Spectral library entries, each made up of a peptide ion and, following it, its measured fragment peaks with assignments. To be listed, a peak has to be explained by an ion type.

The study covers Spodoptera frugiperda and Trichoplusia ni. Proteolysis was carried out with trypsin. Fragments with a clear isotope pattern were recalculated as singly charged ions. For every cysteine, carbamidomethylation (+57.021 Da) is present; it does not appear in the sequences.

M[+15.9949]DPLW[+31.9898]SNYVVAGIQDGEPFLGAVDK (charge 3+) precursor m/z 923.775
120.081 18 Imm-F
129.102 15 y1-H2O
130.086 9 y1-NH3
136.075 55 Imm-Y
143.118 20 internal VA-CO
147.113 22 y1
171.113 18 internal VA
183.149 10 internal PL-CO
187.071 11 internal GE
211.143 7 internal PL
217.133 19 internal PF-CO
228.134 14 internal VAG
242.150 20 internal IQ
244.093 16 internal QD
245.129 18 internal PF
262.138 31 y2
263.069 13 b2
357.178 7 internal IQD
358.212 11 internal PFL
361.207 17 y3
429.213 22 internal PLW[+31.9898]
432.245 11 y4
445.212 6 a4
473.208 8 b4
486.272 17 internal PFLGA
489.268 48 y5
585.342 10 internal PFLGAV
602.352 25 y6
627.276 8 b5-CH4SO
630.287 11 internal PLW[+31.9898]SN
691.273 19 b5
793.347 18 internal PLW[+31.9898]SNY
846.472 100 y8
892.342 23 b7
1032.535 31 y10
1038.389 8 b8-NH3
1055.413 81 b8
1137.452 7 b9-NH3
1147.561 34 y11
1154.479 41 b9
1258.597 22 y12-NH3
1275.628 13 y12
1445.721 8 y14
1516.757 7 y15
ID confidence: probable, 90%